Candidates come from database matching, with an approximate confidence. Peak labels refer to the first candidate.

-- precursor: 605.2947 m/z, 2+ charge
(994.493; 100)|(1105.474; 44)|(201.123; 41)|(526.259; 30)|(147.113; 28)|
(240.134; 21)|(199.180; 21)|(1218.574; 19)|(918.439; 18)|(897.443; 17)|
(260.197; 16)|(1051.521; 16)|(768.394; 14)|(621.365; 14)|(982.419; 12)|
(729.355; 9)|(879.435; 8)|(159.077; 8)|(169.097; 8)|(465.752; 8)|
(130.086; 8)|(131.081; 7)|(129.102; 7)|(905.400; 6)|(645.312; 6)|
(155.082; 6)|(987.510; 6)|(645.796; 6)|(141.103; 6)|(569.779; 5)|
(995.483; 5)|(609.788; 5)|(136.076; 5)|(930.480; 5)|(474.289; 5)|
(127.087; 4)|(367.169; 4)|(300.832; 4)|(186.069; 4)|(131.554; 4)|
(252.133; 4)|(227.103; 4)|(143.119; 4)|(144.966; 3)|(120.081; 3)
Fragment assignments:
120.081	Imm-F
127.087	internal-GP-CO
129.102	y1-H2O
130.086	y1-NH3
131.081	a2
147.113	y1
155.082	internal-GP
159.077	b2
227.103	internal-PE
260.197	y2
474.289	y4
526.259	y9^2
569.779	y10^2
621.365	y5
768.394	y6
879.435	y7-H2O
897.443	y7
994.493	y8
1051.521	y9
Top hit: ASGPEM(+15.99)FDVIK
Match probability: 99%
Mods: oxidation on M6 | Elemental formula: C53H84N12O18S | Mass error: +0.1 ppm | Intensity explained: 52% | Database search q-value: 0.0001 | Species: Trichoplusia ni | Order taken from the database: D8-V9

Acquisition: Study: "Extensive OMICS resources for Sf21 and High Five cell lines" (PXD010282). Species in the dataset: Spodoptera frugiperda and Trichoplusia ni. Proteogenomic resource study building genome assemblies and gene predictions for the insect cell lines Sf21 (Spodoptera frugiperda) and High Five (Trichoplusia ni). Deep proteomes of each cell line were acquired to validate predicted genes; there is no experimental treatment. The sample: strain: High Five; material: cells; extract: tryptic peptides, high pH reversed-phase prefractionated; method: MaxQuant Andromeda peak list, HCD FTMS. Enzymatic digestion was performed using trypsin. Fragment m/z values are singly charged equivalents where a charge could be assigned, and as recorded otherwise.